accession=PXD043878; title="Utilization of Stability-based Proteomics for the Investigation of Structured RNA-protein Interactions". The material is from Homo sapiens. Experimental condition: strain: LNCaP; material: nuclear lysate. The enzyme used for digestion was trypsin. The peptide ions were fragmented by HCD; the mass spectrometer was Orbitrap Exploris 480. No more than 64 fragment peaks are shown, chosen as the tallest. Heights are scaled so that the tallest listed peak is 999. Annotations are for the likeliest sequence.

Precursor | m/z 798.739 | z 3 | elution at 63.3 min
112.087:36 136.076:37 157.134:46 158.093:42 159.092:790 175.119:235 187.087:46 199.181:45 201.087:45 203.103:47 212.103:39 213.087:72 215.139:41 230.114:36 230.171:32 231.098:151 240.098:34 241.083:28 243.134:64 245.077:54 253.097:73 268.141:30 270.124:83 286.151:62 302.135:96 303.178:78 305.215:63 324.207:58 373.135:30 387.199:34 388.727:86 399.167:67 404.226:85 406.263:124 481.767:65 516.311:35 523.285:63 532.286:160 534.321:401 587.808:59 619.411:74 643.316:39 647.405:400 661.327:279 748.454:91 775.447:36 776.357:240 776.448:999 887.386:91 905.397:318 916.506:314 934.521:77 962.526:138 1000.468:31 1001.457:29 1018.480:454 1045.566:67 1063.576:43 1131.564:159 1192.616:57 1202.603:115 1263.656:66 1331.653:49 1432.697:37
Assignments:
175.119	y1
303.178	y2
404.226	y3
532.286	y4
661.327	y5
776.357	y6
905.397	y7
1018.480	y8
1131.564	y9
1202.603	y10
1331.653	y11
1432.697	y12
406.263	b1
534.321	b2
647.405	b3
776.448	b4
962.526	b5
1063.576	b6
1192.616	b7
1263.656	b8
158.093	y1-NH3
286.151	y2-NH3
387.199	y3-NH3
643.316	y5-H2O
887.386	y7-H2O
1000.468	y8-H2O
1001.457	y8-NH3
516.311	b2-H2O
1045.566	b6-H2O
619.411	a3
748.454	a4
201.087	internal EA
203.103	internal TE-CO
212.103	internal QT-H2O
213.087	internal TE-H2O
215.139	internal LE-CO
230.114	internal QT
231.098	internal TE
243.134	internal LE
245.077	internal ED
302.135	internal TEA
373.135	internal DEQ
112.087	imm(R-NH3)
159.092	imm(W)
305.215	whole tag
Call: (+304.21)-TQLEWTEAILEDEQTQR (99%)
Calculated monoisotopic mass: 2393.2035 Da; Bond coverage: 16 of 16; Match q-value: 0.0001